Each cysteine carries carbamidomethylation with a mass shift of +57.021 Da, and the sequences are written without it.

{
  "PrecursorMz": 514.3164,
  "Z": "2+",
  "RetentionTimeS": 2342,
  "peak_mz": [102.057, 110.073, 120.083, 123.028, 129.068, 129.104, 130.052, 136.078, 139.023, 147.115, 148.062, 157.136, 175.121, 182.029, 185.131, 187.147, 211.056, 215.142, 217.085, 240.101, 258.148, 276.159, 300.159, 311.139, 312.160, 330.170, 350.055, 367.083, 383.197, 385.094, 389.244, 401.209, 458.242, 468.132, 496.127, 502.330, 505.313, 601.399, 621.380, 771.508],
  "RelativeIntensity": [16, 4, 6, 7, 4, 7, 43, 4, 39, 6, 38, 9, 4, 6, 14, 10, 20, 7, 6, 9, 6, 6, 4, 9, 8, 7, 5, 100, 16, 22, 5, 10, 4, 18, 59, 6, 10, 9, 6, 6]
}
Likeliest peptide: QQAVVLIEK
Conf.: strong, 90%
Intensity explained: 17%
Precursor neutral mass: 1026.618 Da
Order not shown by the fragments: A3-V4
Assignments: immonium E 102.057, y1-H2O+ 129.104, y1+ 147.115, b2-NH3+ 240.101, y2-H2O+ 258.148, y2+ 276.159, b3-NH3+ 311.139, y3+ 389.244, y4+ 502.330, precursor-H2O++ 505.313, y5+ 601.399, b6-H2O+ 621.380, y7+ 771.508

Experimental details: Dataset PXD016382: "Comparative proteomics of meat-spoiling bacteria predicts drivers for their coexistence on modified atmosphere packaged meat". The sample: material: bacterial cells; medium: meat simulation medium; time: exponential growth phase. The proteins had been digested by trypsin. Instrument: Q Exactive HF-X; fragmentation: HCD.